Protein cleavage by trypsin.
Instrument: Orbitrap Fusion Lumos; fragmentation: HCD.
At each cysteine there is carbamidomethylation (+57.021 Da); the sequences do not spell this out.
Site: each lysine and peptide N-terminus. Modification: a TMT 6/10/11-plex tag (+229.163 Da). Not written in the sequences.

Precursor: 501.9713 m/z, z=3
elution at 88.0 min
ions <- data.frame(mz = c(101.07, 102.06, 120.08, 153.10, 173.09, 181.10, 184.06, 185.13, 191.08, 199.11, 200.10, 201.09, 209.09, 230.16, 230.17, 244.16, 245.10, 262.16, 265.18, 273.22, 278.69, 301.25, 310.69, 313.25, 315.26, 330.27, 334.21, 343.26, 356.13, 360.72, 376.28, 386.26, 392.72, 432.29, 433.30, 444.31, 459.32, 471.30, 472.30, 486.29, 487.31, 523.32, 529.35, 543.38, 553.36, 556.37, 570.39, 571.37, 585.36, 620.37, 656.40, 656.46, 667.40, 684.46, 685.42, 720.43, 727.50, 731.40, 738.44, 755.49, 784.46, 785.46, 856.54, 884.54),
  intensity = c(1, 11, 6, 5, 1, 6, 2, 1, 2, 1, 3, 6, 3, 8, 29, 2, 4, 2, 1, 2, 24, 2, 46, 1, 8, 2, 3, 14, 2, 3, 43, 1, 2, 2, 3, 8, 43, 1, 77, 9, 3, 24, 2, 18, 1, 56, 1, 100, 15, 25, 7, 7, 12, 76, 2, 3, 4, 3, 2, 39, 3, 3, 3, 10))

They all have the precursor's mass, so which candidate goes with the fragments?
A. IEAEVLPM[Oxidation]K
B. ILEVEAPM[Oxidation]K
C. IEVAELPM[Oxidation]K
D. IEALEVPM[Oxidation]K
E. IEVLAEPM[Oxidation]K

E; IEVLAEPM[Oxidation]K.

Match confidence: 99%
Annotated peaks: y1 +K = 376.28; y2 +M[Oxidation] = 523.32; y2(2+) = 262.16; y3 +P = 620.37; y3(2+) = 310.69; b1 +I = 343.26; b2 +E = 472.30; b3 +V = 571.37; b4 +L = 684.46; b5 +A = 755.49; b6 +E = 884.54; y2-CH4SO = 459.32; y2-CH4SO(2+) = 230.16; y3-CH4SO = 556.37; y3-CH4SO(2+) = 278.69; y4-CH4SO = 685.42; y4-H2O = 731.40; b3-H2O = 553.36; a1 = 315.26; a2 = 444.31; a3 = 543.38; a4 = 656.46; a5 = 727.50; a6 = 856.54; int. AE-CO = 173.09; int. LA = 185.13; int. AE = 201.09; int. PM[Oxidation] = 245.10; imm(E) = 102.06; intact tag = 230.17